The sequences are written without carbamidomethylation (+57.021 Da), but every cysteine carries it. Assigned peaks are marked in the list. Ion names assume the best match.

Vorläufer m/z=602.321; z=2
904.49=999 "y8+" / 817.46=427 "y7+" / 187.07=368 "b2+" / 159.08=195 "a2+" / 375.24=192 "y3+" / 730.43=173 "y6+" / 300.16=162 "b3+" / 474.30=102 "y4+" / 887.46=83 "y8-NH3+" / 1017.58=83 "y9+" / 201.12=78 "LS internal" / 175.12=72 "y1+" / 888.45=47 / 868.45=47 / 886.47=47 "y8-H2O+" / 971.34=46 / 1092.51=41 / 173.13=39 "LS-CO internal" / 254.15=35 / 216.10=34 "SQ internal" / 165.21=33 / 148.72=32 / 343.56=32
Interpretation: DALSSQQVSLR
Assignment confidence: high
Modified residues: none; Monoisotopic mass: 1202.6255 Da; Matched intensity: 91%; Organism: Hypsibius exemplaris

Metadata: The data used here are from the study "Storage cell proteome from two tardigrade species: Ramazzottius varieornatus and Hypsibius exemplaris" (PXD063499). Species in the dataset: Ramazzottius varieornatus and Hypsibius exemplaris. Two tardigrade species with different desiccation tolerance were compared by proteomics of their isolated storage cells, aiming to identify protein differences that could explain the tolerance disparity. Storage cells were isolated from starved adult animals of each species. Sample details: material: storage cells; treatment: starved 48 h. The proteins had been digested by trypsin. The peptide ions were fragmented by HCD; the mass spectrometer was Orbitrap Exploris 480.